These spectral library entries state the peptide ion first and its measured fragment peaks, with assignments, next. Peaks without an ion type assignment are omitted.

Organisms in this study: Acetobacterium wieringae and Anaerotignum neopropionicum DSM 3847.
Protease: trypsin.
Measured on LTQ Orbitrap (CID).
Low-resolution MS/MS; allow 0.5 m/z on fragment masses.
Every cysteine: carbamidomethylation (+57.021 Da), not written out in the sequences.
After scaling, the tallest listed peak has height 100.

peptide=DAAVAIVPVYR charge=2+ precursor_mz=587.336
175.14 <2> "y1"
186.85 <8> "b2"
257.93 <13> "b3"
329.09 <5> "a4"
357.04 <27> "b4"
428.15 <26> "b5"
523.32 <4> "b6-H2O"
534.25 <68> "y4"
541.27 <66> "b6"
633.53 <58> "y5"
640.39 <45> "b7"
641.32 <3> "b7 iso1"
746.54 <53> "y6"
817.43 <100> "y7"
916.67 <19> "y8"
987.54 <3> "y9"
Reliability: 99%

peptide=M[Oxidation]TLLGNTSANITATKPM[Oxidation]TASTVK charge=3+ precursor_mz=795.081
249.17 <4> "b2"
344.09 <3> "b3-H2O"
362.35 <7> "b3"
457.16 <2> "b4-H2O"
475.34 <4> "b4"
646.36 <3> "b6"
703.46 <6> "b14++"
730.41 <3> "b7-NH3"
775.36 <4> "y15++"
818.96 <6> "y16++"
850.37 <32> "y8"
851.49 <13> "y8 iso1"
869.66 <11> "y17++"
926.71 <15> "y18++"
955.37 <100> "y19++"
1011.43 <35> "y20++"
1068.32 <25> "y21++"
Reliability: 99%

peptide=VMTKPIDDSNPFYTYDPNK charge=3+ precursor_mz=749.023
358.23 <17> "y3"
473.32 <14> "y4"
542.34 <9> "b10-H2O++"
551.21 <6> "b10++"
563.85 <8> "y9-H2O++"
572.81 <59> "y9++"
629.77 <5> "y10++"
636.36 <22> "y5"
664.39 <12> "b12-H2O++ or y11-H2O++"
673.53 <26> "y11++ or b12++"
731.12 <8> "y12++"
737.44 <100> "y6"
738.48 <10> "y6 iso1"
805.55 <6> "b14++"
878.21 <10> "b15-H2O++"
893.54 <4> "y15++"
900.37 <47> "y7 or b8"
935.67 <18> "b16-H2O++"
944.27 <29> "b16++"
987.50 <6> "b9"
1008.16 <28> "y17++"
1047.55 <11> "y8"
1050.20 <17> "b18++"
1084.53 <6> "b10-NH3"
1101.48 <50> "b10"
1102.47 <13> "b10 iso1"
1144.49 <26> "y9"
1145.54 <6> "y9 iso1"
Reliability: 99%

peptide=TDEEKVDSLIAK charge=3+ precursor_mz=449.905
189.13 <8> "a2"
216.94 <23> "b2"
331.20 <7> "y3"
342.78 <4> "b6-H2O++"
409.36 <6> "b7++"
492.91 <11> "y9-H2O++"
500.35 <3> "b9-H2O++"
501.84 <8> "y9++"
531.37 <13> "y5"
566.40 <100> "y10++"
603.10 <4> "b5"
614.84 <8> "y11-H2O++"
623.95 <62> "y11++"
646.33 <14> "y6"
745.39 <5> "y7"
Reliability: 99%